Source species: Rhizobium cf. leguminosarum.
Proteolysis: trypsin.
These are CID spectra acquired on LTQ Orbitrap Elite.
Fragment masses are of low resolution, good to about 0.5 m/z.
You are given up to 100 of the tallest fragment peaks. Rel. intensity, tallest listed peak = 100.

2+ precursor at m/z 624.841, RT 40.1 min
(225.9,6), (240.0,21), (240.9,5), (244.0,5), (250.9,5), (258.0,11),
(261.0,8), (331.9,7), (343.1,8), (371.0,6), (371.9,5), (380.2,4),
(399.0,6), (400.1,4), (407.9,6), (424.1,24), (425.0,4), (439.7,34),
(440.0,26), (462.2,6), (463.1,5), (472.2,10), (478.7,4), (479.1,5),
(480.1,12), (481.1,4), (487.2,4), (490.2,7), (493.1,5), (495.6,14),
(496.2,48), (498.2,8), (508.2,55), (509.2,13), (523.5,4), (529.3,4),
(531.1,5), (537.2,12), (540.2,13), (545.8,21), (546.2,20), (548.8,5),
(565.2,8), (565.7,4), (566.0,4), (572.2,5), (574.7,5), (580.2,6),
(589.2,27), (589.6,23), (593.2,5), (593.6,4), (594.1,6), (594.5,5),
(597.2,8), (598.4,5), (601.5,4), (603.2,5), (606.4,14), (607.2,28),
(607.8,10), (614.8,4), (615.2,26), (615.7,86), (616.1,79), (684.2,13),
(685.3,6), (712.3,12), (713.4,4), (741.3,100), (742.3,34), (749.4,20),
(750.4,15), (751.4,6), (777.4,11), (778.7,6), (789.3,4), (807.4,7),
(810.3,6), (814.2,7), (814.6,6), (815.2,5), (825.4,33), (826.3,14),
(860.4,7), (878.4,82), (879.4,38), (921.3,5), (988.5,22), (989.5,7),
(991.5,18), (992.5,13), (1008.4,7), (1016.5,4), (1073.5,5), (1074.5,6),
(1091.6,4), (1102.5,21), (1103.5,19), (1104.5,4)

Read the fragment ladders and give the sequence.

A neutral mass of 1247.667 Da follows from the precursor at m/z 624.841 with charge 2+.

y ladder, read from the C-terminal end, beginning with water plus a proton (19.018):
y 424.1: +405.1 = a stretch of undetermined residues
y 537.2: +113.1 = L/I
y 684.2: +147.0 = F
y 741.3: +57.1 = G
y 878.4: +137.1 = H
y 991.5: +113.1 = L/I
Interval from the last y ion to the full peptide (MH+): 257.2 = possibly A + W, or C(+57.02) + P, or E + K/Q, or R + T

b-ion ladder, read starting at the N-terminus, from a single proton (1.007):
b 258.0: +257.0 = possibly A + W, or C(+57.02) + P, or E + K/Q, or R + T
b 508.2: +250.2 = possibly H + L/I, or S + Y
b 565.2: +57.0 = G
b 712.3: +147.1 = F
b 825.4: +113.1 = L/I
b 988.5: +163.1 = Y
b 1102.5: +114.0 = N
Step from the final b ion to the whole peptide (MH+ - H2O): 128.2 = K/Q

Reading, N- to C-terminus: <257.0>LHGFLYN(K/Q) (unresolved stretches are given as masses). L stands for leucine or isoleucine, which have the same mass.

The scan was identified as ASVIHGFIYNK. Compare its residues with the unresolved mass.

- ASV: calculated 257.138, observed 257.0
The peptide's calculated mass is 1247.666 Da.

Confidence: 99%
Peak labels: 424.1 [y3]; 537.2 [y4]; 684.2 [y5]; 741.3 [y6]; 878.4 [y7]; 439.7 [y7++]; 991.5 [y8]; 496.2 [y8++]; 545.8 [y9++]; 589.2 [y10++]; 258.0 [b3]; 508.2 [b5]; 565.2 [b6]; 712.3 [b7]; 825.4 [b8]; 988.5 [b9]; 1102.5 [b10]; 860.4 [y7-H2O]; 1073.5 [y9-NH3]; 240.0 [b3-H2O]; 490.2 [b5-H2O]; 807.4 [b8-H2O]; 343.1 [a4]; 1074.5 [a10]; 615.7 [parent-H2O++]; 425.0 [y3 iso1]; 509.2 [b5 iso1]; 685.3 [y5 iso1]; 713.4 [b7 iso1]; 742.3 [y6 iso1]; 826.3 [b8 iso1]; 879.4 [y7 iso1]; 989.5 [b9 iso1]; 992.5 [y8 iso1]